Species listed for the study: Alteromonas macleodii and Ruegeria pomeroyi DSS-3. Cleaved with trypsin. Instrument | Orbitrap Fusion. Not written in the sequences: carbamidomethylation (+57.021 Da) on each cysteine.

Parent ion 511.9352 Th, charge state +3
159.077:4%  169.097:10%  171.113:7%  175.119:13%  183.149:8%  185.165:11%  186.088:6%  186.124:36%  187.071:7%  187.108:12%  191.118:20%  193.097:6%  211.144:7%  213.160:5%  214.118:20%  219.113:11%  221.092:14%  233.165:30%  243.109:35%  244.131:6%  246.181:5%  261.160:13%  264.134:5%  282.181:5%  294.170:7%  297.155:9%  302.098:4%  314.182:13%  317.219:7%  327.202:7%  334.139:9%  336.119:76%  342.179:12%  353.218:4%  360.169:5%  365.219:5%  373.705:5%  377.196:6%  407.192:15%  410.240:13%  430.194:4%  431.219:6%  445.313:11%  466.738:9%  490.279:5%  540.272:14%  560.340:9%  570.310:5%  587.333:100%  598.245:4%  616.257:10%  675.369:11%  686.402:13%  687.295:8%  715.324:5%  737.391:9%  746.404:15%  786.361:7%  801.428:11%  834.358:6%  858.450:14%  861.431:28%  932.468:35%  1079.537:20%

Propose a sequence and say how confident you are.
GANVIFADADDKAVK
Conf.: 99%

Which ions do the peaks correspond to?
932.468 [y9] | 243.109 [b3] | 861.431 [y8] | 1079.537 [y10] | 746.404 [y7] | 540.272 [y10++] | 314.182 [a4] | 342.179 [b4] | 675.369 [y6] | 445.313 [y4] | 466.738 [y9++] | 334.139 [FAD internal] | 560.340 [y5] | 317.219 [y3] | 327.202 [NVI internal] | 431.219 [y8++] | 373.705 [y7++] | 246.181 [y2] | 302.098 [DAD internal] | 430.194 [ADDK internal]
Probable second peptide in the scan: YGDVPIMAR (2+), giving 175.119 [y1] | 221.092 [b2] | 336.119 [b3] | 377.196 [y3] | 490.279 [y4] | 587.333 [y5] | 686.402 [y6] | 801.428 [y7] | 858.450 [y8]